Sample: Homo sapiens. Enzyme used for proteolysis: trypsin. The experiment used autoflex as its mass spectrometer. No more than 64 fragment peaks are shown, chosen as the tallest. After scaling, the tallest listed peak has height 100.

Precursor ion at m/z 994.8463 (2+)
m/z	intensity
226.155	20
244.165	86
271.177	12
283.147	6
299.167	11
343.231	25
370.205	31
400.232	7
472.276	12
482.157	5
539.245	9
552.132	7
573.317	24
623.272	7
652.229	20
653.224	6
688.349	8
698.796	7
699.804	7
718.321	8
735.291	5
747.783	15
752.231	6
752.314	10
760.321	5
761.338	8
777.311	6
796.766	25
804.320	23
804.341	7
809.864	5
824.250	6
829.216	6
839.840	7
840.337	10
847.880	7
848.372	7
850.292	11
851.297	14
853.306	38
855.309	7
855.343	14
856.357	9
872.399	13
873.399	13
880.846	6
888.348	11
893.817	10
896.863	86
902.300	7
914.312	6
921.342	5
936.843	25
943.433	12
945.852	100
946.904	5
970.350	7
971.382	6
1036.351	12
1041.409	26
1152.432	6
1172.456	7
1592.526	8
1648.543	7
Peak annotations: 244.17 (y2 +PK) | 343.23 (y3 +V) | 472.28 (y4 +E) | 573.32 (y5 +T) | 688.35 (y6 +D) | 855.34 (y7 +S[+79.9663]) | 1041.41 (y9 +AD) | 902.30 (y15++) | 299.17 (b3 +NAI) | 370.21 (b4 +A) | 652.23 (b6 +S[+79.9663]D) | 226.16 (y2-H2O) | 872.40 (y8-H3PO4) | 943.43 (y9-H3PO4) | 1152.43 (y10-H2O) | 1592.53 (y14-H3PO4) | 796.77 (y14-H3PO4++) | 853.31 (y15-H3PO4++) | 850.29 (b8-H3PO4) | 921.34 (b9-H3PO4) | 1036.35 (b10-H3PO4) | 271.18 (a3) | 945.85 (p-H3PO4++) | 873.40 (y8-H3PO4 M+1)
Candidate: NAIAS[+79.9663]DS[+79.9663]EADS[+79.9663]DTEVPK
Confidence in the match: high, 98%
Also possible: none found
PTMs: phosphorylation on S5, phosphorylation on S7 and phosphorylation on S11
Molecular formula: C70H116N19O42P3
Theoretical neutral mass: 1987.6738 Da
Precursor mass error: +2.1 ppm
From protein: RNA polymerase-associated protein LEO1 (LEO1, Q8WVC0)
Residues: 290-306
Order not fixed by the main ion series: N1-A2, S5-D6, S7-E8, A9-D10, P16-K17